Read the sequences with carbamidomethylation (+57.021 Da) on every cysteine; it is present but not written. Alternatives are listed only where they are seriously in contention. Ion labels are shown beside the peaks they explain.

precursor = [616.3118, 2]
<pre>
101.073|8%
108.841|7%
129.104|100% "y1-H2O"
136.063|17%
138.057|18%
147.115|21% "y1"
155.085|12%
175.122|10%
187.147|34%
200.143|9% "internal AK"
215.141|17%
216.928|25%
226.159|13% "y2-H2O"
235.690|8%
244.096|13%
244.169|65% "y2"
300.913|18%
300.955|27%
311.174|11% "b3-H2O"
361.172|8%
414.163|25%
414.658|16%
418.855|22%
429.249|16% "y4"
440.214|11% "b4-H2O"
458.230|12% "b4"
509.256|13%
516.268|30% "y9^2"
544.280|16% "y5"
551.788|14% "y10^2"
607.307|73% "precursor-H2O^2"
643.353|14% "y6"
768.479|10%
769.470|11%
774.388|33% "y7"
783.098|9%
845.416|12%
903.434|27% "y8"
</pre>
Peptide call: EAKEMVDNAPK
How sure: almost certain
Next best: none
Modified residues: none
Share of listed intensity explained: 58%
Cleavages seen: 9 of 10
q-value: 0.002
Protein: Large ribosomal subunit protein bL12 (rplL, A0A1D2L462)
Species: Brochothrix thermosphacta
Observed mass: 1230.609 Da
Residues whose order the peaks leave open: N8-A9

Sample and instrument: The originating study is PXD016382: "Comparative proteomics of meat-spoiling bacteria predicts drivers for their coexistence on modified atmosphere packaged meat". Conditions of this sample: material: bacterial cells; medium: meat simulation medium; time: exponential growth phase. Proteolysis was carried out with trypsin. Spectra from Q Exactive HF-X, fragmentation method HCD.